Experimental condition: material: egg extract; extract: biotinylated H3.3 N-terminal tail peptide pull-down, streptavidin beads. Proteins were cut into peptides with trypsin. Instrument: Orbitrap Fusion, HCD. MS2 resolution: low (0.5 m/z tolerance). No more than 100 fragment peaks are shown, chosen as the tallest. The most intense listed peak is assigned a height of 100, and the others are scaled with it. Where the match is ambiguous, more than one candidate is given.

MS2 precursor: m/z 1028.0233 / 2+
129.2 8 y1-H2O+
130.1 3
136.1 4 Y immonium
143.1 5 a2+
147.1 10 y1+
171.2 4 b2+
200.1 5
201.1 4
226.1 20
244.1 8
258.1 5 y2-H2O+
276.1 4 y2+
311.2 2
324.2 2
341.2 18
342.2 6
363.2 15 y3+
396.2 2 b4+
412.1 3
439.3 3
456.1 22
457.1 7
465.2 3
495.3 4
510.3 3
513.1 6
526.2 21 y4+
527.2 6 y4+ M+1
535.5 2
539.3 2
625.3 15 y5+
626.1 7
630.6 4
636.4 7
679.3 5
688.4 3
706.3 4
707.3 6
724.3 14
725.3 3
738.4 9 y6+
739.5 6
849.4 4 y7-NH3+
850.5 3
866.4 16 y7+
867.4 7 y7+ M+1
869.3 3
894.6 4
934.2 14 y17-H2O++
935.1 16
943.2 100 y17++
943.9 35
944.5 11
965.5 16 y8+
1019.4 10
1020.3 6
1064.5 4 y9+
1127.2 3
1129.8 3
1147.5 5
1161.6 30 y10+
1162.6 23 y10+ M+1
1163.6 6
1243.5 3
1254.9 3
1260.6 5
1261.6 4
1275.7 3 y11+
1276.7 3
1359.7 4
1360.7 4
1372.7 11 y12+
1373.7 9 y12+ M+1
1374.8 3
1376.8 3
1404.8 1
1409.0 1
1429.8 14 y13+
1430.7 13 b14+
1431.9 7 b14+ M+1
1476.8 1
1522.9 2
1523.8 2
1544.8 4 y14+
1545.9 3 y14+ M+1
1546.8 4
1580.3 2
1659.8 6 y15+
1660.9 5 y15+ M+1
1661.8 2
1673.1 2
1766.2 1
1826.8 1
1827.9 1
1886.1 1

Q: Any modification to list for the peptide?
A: None to report.

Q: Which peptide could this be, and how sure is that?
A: AVPQDDGPNPVVQIVYSEK
How sure: 99%